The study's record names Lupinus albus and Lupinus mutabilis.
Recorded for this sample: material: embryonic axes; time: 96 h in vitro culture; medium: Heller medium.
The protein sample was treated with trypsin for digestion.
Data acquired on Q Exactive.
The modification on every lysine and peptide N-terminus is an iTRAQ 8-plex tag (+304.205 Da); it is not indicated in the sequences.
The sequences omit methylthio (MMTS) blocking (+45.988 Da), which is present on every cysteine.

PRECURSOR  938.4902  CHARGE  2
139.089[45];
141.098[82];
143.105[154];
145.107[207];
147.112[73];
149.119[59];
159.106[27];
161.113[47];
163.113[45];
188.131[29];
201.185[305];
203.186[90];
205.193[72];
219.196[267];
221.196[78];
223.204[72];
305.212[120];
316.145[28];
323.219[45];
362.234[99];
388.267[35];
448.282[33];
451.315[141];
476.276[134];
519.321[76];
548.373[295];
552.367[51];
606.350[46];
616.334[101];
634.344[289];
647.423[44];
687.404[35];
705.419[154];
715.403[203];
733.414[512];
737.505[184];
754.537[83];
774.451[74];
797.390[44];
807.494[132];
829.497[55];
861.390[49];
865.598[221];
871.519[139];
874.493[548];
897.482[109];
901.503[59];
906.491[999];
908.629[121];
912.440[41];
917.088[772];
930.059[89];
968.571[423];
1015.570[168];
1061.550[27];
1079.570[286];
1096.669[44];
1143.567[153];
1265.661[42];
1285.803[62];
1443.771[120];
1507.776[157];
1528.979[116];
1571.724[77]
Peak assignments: y1 = 451.315; y2 = 552.367; y7 = 1143.567; b1 = 362.234; b2 = 476.276; b4 = 634.344; b5 = 733.414; b7 = 901.503; y7-64 = 1079.570; y9-64 = 1265.661; b4-18 = 616.334; b5-18 = 715.403; a2 = 448.282; a3 = 519.321; a4 = 606.350; a5 = 705.419; prec-64^2 = 906.491; tag ion = 305.212
Possible peptides: {"GNASVPAM(ox)EM(ox)TK": "99%"}
Calculated monoisotopic mass: 1874.9691 Da; Neutral mass: 1874.966 Da; Residues the ladder does not order: A3-S4, P6-A7, M8-M10